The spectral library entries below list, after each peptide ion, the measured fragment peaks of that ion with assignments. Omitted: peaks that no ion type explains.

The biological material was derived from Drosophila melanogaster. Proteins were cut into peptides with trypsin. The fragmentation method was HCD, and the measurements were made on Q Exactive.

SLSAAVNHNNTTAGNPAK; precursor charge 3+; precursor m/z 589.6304
110.0716	7	imm(H)
129.1025	14	y1-18
130.0864	6	y1-17
131.0816	5	internal-SA-28
141.1022	4	internal-PA-28
147.1129	12	y1
159.0765	9	internal-SA
169.0970	3	internal-PA
173.1286	100	a2
201.1236	24	b2
218.1496	3	y2
230.1134	8	internal-SAA
252.1099	4	internal-NH
270.1454	6	b3-18
288.1549	3	b3
315.2027	21	y3
486.2692	4	y5
557.3032	6	y6
562.7775	4	y11^2
658.3541	6	y7
759.4028	3	y8
775.3735	4	b16^2
783.8855	10	y16^2
784.3855	12	y16^2 M+1
873.4396	4	y9
987.4797	4	y10
988.4791	5	y10 M+1
How sure: 0.99

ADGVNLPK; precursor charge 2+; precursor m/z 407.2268
129.1023	28	y1-18
130.0863	14	y1-17
147.1126	19	y1
159.0764	30	a2
187.0712	25	b2
226.1544	14	y2-18
244.0945	7	b3
244.1654	100	y2
271.1396	33	internal-GVN
357.2500	8	y3
384.2234	5	internal-GVNL
386.1662	8	internal-DGVN
471.2968	15	y4
627.3818	31	y6
742.4086	16	y7
How sure: 0.99